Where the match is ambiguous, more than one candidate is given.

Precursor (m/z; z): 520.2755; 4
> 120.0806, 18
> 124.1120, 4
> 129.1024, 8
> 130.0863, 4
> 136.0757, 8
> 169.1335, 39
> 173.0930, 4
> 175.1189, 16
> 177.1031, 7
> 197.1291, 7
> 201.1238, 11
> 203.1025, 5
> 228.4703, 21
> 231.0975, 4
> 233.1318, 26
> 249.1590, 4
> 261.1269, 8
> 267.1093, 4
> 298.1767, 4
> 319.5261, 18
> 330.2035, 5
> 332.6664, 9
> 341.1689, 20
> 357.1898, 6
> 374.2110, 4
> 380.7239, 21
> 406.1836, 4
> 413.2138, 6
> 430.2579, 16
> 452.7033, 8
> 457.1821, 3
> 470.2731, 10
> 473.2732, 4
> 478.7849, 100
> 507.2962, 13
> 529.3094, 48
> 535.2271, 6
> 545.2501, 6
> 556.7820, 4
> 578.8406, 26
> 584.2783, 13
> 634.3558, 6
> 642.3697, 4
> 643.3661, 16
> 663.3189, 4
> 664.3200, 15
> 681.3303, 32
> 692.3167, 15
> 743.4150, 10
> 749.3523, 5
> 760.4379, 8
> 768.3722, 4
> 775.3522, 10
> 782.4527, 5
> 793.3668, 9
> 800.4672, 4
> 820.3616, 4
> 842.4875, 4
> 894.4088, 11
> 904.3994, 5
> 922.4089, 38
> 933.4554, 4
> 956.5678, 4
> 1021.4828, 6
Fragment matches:
175.1189: y1+
330.2035: y6++
760.4379: y7+
380.7239: y7++
430.2579: y8++
956.5678: y9+
478.7849: y9++
319.5261: y9+++
529.3094: y10++
578.8406: y11++
643.3661: y12++
357.1898: b3+
545.2501: b5+
692.3167: b6+
793.3668: b7+
922.4089: b8+
1021.4828: b9+
642.3697: y6-NH3+
743.4150: y7-NH3+
842.4875: y8-NH3+
470.2731: y9-NH3++
634.3558: y12-H2O++
775.3522: b7-H2O+
904.3994: b8-H2O+
452.7033: b8-H2O++
173.0930: a2+
664.3200: a6+
894.4088: a8+
169.1335: PV-CO internal
197.1291: PV internal
201.1238: VT internal
203.1025: TE-CO internal
231.0975: TE internal
298.1767: VTP internal
120.0806: F immonium
Rank 1: AERMGFTEVTPVTGASLRR
Confidence in the match: 99%
Modified residues: none; Elemental formula: C88H148N28O28S; Precursor mass error: -0.5 ppm; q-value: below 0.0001; Protein: Double-stranded RNA-specific adenosine deaminase (ADAR, P55265); Protein's organism: Homo sapiens

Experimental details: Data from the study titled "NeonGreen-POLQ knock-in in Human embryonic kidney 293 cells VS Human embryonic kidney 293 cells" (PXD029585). Organism of origin: Homo sapiens. Sample conditions: strain: HEK-293T; material: nuclear extract; extract: mNeonGreen-Trap immunoprecipitation. Proteins were proteolysed with trypsin. Mass spectrometer Orbitrap Exploris 480, fragmentation HCD.